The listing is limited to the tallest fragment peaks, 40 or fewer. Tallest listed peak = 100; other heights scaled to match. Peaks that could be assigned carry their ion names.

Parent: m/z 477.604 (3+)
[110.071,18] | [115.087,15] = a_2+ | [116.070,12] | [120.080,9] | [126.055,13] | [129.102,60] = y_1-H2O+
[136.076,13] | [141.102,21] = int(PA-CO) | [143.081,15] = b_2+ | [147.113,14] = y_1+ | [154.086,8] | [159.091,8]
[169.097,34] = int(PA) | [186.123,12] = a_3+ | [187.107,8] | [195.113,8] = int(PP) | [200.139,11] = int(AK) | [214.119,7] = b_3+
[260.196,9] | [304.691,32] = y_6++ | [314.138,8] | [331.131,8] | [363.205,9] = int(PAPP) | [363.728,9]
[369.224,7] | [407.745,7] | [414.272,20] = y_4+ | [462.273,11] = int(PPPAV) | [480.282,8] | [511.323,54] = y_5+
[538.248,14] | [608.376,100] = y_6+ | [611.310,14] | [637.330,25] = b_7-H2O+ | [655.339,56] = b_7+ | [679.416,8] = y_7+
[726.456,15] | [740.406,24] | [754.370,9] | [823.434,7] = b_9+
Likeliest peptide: AAAKPDTPAPPPAVK
Conf.: firm
Modifications: none
Molecular formula: C65H107N17O19
Calculated monoisotopic mass: 1429.7929 Da
Intensity explained: 70%
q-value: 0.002
Protein: Nucleolin (LOC103513769, A0A3Q0J7K5)
Organism: Diaphorina citri

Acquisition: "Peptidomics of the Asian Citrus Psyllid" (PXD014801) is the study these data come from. Material from Diaphorina citri was analysed. A protease was not used on the sample before the peptides were measured. The experiment used Orbitrap Fusion Lumos as its mass spectrometer.